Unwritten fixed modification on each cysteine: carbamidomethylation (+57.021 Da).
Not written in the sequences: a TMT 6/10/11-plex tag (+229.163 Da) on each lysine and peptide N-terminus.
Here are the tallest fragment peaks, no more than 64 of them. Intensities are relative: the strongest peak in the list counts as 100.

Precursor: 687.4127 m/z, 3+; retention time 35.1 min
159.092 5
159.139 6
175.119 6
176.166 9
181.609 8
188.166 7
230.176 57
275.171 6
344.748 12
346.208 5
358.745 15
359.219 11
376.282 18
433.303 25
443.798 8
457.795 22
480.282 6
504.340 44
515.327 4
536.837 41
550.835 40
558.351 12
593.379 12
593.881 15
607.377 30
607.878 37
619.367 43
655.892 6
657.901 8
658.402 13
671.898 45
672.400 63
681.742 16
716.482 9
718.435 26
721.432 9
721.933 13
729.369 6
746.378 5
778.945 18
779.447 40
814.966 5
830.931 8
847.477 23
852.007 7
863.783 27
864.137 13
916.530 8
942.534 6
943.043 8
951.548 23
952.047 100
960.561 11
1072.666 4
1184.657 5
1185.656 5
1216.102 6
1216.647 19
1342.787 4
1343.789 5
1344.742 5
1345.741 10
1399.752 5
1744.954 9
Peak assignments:
m/z 672.400: b7 2+ 13C
m/z 671.898: b7 2+
m/z 504.340: y3
m/z 619.367: y4
m/z 550.835: b5 2+
m/z 607.878: b6 2+ 13C
m/z 607.377: b6 2+
m/z 718.435: y5
m/z 433.303: y2
m/z 847.477: y6
m/z 457.795: b4 2+
m/z 778.945: b9 2+
m/z 376.282: y1
m/z 681.742: p-NH3 3+
m/z 358.745: b2 2+
m/z 721.933: b8 2+ 13C
m/z 359.219: b1
m/z 960.561: y7
m/z 721.432: b8 2+
m/z 716.482: b2
m/z 1343.789: b7 13C
m/z 159.092: imm(W)
m/z 1344.742: y10
m/z 1342.787: b7
Top hit: EKPTWLEVDAGK, 99%
Chemical formula: C86[13C]12H157N18[15N]3O26
Monoisotopic mass: 2059.1922 Da
Intensity explained: 49%
Source protein: Small ribosomal subunit protein uS4 (rpsD, P0A7W0)
Residues: 166-177
Measured neutral mass: 2059.216 Da
Residues whose order the peaks leave open: P3-T4

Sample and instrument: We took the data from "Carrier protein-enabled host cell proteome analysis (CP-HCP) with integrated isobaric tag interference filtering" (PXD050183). The specimen is from Escherichia coli. Experimental condition: strain: DH5-alpha; material: cell lysate digest; medium: LB broth. The protein sample was treated with trypsin for digestion. Spectra from Orbitrap Fusion, fragmentation method HCD.